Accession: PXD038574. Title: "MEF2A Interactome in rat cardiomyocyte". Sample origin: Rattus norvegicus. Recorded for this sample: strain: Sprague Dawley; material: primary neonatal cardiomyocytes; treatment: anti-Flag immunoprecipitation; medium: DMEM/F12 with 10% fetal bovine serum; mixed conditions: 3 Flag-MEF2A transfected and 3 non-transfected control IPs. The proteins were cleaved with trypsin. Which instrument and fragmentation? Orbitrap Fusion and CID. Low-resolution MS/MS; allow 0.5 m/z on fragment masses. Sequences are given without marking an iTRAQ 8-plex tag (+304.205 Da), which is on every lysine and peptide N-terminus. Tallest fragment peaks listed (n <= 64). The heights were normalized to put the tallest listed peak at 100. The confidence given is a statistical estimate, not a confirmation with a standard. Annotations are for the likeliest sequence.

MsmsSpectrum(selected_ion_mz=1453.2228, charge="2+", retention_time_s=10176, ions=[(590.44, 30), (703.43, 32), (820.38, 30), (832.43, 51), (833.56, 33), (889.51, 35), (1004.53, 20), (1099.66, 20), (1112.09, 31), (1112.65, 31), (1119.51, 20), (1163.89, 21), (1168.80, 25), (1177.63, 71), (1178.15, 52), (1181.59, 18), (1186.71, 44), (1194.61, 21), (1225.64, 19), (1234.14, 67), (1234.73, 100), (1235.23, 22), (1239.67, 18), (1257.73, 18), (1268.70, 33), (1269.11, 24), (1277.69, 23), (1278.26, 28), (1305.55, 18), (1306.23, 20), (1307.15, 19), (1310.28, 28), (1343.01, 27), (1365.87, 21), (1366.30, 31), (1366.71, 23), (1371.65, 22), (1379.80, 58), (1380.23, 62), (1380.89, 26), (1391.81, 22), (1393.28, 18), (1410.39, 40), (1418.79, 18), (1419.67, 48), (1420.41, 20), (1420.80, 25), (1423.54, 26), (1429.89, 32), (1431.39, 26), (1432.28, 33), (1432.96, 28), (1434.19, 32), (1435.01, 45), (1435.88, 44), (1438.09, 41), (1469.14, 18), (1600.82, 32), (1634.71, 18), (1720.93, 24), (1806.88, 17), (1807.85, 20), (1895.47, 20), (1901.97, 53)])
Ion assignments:
820.38,y7
1004.53,y9 +IA
1119.51,y10 +D
1305.55,y11 +W
1419.67,y12 +N
1806.88,y16
590.44,b3 +GVE
703.43,b4 +I
832.43,b5 +E
889.51,b6 +G
1099.66,b8 +PL
1186.71,b9 +S
1257.73,b10 +A
1600.82,b13 +QTN
1901.97,b15 +WD
1112.09,b18(2+) +IAH
1177.63,b19(2+) +M
1234.14,b20(2+) +I
1277.69,b21(2+) +S
1306.23,b22(2+) +G
1379.80,b23(2+) +F
1239.67,b10-18
1168.80,b9-18 or b19-18(2+)
833.56,b5 13C
1807.85,y16 13C
Rank 1: GVEIEGPLSAQTNWDIAHMISGFE, secure, 99%
Mass error: +1.4 ppm
Matched intensity: 42%
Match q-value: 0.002
Species: Rattus norvegicus
Measured neutral mass: 2904.431 Da